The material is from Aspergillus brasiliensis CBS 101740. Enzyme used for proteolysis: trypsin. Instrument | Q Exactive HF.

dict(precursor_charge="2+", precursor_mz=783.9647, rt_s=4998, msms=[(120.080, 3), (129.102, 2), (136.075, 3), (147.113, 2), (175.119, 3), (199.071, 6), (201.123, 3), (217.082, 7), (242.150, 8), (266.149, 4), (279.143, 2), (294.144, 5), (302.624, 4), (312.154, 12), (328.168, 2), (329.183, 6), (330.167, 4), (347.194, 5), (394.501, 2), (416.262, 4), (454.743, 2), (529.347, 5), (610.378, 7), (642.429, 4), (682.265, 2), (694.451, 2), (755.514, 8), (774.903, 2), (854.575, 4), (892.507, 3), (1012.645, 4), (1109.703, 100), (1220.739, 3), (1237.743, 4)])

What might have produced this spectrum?
ESLQPGTVLILLAGR (0.99)

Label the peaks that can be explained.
{"175.12": "y1", "199.07": "b2-18", "201.12": "int(SL)", "217.08": "b2", "242.15": "int(LQ)", "312.15": "b3-18", "329.18": "int(SLQ)", "330.17": "b3", "416.26": "y4", "529.35": "y5", "610.38": "y12-18^2", "642.43": "y6", "755.51": "y7", "854.58": "y8", "1012.65": "y10", "1109.70": "y11", "1220.74": "y12-17"}

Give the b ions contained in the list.
b2 and b3.